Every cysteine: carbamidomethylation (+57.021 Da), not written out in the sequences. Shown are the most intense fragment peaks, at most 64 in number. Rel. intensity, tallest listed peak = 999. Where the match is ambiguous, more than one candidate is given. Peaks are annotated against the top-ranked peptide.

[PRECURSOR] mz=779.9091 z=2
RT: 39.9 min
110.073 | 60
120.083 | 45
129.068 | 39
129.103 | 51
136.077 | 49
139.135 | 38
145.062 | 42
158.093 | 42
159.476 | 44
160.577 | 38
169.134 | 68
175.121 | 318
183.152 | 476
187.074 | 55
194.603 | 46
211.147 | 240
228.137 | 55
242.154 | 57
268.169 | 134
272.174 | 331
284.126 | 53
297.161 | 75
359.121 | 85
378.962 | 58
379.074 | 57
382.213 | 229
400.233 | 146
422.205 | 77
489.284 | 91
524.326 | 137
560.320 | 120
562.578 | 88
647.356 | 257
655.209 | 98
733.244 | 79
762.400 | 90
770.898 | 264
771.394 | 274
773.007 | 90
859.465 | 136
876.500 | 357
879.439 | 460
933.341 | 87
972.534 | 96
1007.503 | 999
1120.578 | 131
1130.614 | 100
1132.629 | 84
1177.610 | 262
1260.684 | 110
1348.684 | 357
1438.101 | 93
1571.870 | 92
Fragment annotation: 175.12 (y1 +R), 489.28 (y4 +SVQ), 560.32 (y5 +A), 647.36 (y6 +S), 879.44 (y8 +TM), 1007.50 (y9 +Q), 1120.58 (y10 +I), 1177.61 (y11 +G), 1348.68 (y13 +GN), 211.15 (b2 +PL), 268.17 (b3 +G), 382.21 (b4 +N), 158.09 (y1-NH3), 422.21 (b5-NH3), 183.15 (a2), 770.90 (precursor-H2O 2+), 771.39 (precursor-NH3 2+), 228.14 (VQ internal), 242.15 (IQ internal)
Best match: PLGNGIQTMSASVQR
Est. probability: 99%
Other candidates: none
Modifications: none; Formula: C64H111N21O22S; Theoretical neutral mass: 1557.7933 Da; From protein: Autoimmune regulator (AIRE, O43918); Order not fixed by the main ion series: P1-L2, T8-M9, S12-Q14

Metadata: The sample was sourced from Homo sapiens. Dissociation method: HCD.